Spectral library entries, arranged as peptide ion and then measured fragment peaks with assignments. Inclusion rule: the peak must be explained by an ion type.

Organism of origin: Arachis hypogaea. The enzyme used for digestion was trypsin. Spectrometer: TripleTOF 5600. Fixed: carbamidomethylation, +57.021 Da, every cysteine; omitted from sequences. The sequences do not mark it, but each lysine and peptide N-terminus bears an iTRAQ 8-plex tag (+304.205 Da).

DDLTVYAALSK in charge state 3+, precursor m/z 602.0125
| 136.075 | 809 | Imm-Y,
| 451.319 | 999 | y_1,
| 507.271 | 399 | a_2,
| 535.265 | 647 | b_2,
| 648.351 | 408 | b_3,
| 651.424 | 209 | y_3,
| 731.388 | 719 | b_4-H2O,
| 830.461 | 248 | b_5-H2O,
| 848.470 | 907 | b_5,
| 1011.523 | 321 | b_6,
| 1082.577 | 211 | b_7
Certainty: 99%

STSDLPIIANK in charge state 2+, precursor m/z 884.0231
| 392.244 | 286 | b_1,
| 451.313 | 999 | y_1,
| 493.296 | 194 | b_2,
| 636.404 | 879 | y_3,
| 695.358 | 934 | b_4,
| 808.440 | 575 | b_5,
| 959.616 | 329 | y_6,
| 1000.576 | 258 | b_7-H2O,
| 1072.702 | 239 | y_7,
| 1131.661 | 450 | b_8,
| 1202.690 | 437 | b_9
Certainty: 99%

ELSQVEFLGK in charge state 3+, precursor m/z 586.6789
| 434.252 | 500 | b_1,
| 508.336 | 999 | y_2,
| 547.343 | 110 | b_2,
| 616.361 | 129 | b_3-H2O,
| 621.429 | 194 | y_3,
| 634.367 | 156 | b_3,
| 744.402 | 149 | b_4-H2O,
| 762.414 | 433 | b_4,
| 768.492 | 142 | y_4,
| 861.489 | 147 | b_5,
| 990.540 | 328 | b_6,
| 1137.598 | 110 | b_7
Certainty: 99%

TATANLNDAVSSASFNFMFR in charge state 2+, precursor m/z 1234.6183
| 175.118 | 416 | y_1,
| 449.305 | 257 | a_2,
| 459.282 | 258 | b_2-H2O,
| 477.294 | 519 | b_2,
| 578.338 | 576 | b_3,
| 600.295 | 368 | y_4,
| 621.389 | 295 | a_4,
| 631.368 | 331 | b_4-H2O,
| 649.370 | 406 | b_4,
| 714.342 | 293 | y_5,
| 763.432 | 444 | b_5,
| 861.422 | 406 | y_6,
| 876.505 | 537 | b_6,
| 948.441 | 550 | y_7,
| 990.553 | 550 | b_7,
| 1019.494 | 523 | y_8,
| 1105.563 | 595 | b_8,
| 1176.627 | 576 | b_9,
| 1193.530 | 737 | y_10,
| 1225.614 | 999 | parent-H2O(2+),
| 1226.078 | 961 | parent-NH3(2+),
| 1292.623 | 297 | y_11,
| 1363.642 | 888 | y_12,
| 1478.702 | 663 | y_13
Certainty: 99%

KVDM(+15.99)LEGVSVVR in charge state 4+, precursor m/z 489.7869
| 159.110 | 95 | int VS-CO,
| 175.119 | 322 | y_1,
| 187.108 | 95 | int VS,
| 244.129 | 111 | int GVS,
| 257.161 | 179 | y_2-NH3,
| 263.070 | 95 | int DM(+15.99),
| 274.189 | 121 | y_2,
| 305.214 | 163 | intact tag,
| 460.289 | 743 | y_4,
| 549.835 | 134 | b_4(2+),
| 559.350 | 135 | y_5,
| 616.375 | 999 | y_6,
| 709.506 | 73 | a_1,
| 727.423 | 106 | y_7-H2O,
| 737.501 | 537 | b_1,
| 745.420 | 162 | y_7,
| 836.577 | 133 | b_2,
| 951.603 | 864 | b_3,
| 1333.790 | 68 | b_7-CH4SO,
| 1397.779 | 102 | b_7
Certainty: 99%